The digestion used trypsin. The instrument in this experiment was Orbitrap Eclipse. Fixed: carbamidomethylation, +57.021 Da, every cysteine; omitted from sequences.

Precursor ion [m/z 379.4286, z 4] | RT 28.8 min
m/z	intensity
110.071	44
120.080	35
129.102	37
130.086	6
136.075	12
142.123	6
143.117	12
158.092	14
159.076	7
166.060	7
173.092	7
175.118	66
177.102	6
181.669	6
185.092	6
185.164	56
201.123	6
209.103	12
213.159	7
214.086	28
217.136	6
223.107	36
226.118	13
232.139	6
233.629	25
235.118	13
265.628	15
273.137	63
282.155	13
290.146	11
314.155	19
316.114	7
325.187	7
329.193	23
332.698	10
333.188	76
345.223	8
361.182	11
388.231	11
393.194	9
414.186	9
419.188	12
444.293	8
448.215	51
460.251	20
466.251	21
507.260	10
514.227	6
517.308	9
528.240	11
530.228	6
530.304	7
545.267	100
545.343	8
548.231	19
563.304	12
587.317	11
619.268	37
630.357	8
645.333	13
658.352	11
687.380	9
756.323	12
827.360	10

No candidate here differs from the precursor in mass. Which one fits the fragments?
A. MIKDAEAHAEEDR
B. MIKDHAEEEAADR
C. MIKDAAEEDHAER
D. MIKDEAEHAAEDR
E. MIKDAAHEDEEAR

Option A. Matched b and y fragment ions: 9 for A, 4 for B, 3 for C, 6 for D and 3 for E.

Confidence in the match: very strong
Identified fragments: 110.071 [imm H], 158.092 [y1-NH3+], 175.118 [y1+], 217.136 [a2+], 290.146 [y2+], 316.114 [internal DAE], 414.186 [y7++], 419.188 [y3+], 514.227 [y9++], 548.231 [y4+], 619.268 [y5+], 756.323 [y6+], 827.360 [y7+]